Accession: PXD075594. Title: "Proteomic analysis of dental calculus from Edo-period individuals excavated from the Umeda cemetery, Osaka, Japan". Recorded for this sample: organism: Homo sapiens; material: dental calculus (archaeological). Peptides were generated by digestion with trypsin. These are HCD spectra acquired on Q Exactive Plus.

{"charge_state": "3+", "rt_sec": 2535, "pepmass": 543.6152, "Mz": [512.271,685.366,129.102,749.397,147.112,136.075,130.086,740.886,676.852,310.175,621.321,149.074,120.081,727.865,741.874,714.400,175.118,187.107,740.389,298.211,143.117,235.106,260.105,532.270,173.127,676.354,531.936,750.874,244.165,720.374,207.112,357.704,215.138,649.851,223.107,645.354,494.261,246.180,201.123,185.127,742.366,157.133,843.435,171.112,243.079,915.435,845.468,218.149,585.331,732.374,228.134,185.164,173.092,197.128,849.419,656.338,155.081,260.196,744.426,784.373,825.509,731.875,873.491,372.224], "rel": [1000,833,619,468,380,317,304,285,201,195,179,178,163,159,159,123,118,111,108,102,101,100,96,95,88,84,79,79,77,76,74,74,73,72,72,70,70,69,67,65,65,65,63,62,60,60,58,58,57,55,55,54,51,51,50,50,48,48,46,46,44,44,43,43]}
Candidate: MQAERVAQ[Deamidated]WRGPAK (98%)
Modified residues: deamidation on Q8; Formula: C70H113N23O20S; Share of listed intensity explained: 50%; Bonds covered: 9 of 13; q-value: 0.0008; Residues whose order the peaks leave open: R5-A7, W9-R10, G11-P12
Marked peaks:
129.102: y1-H2O
130.086: y1-NH3
143.117: internal VA-CO
147.112: y1
155.081: internal GP
171.112: internal VA
201.123: y2-NH3
218.149: y2
243.079: b2-NH3
260.105: b2
357.704: y6^2+
372.224: y4
585.331: y10^2+
649.851: y11^2+
676.354: y12-H2O^2+
676.852: y12-NH3^2+
685.366: y12^2+
714.400: y6
740.389: y13-H2O^2+
740.886: y13-NH3^2+
741.874: b13^2+
749.397: y13^2+
843.435: y7
915.435: b8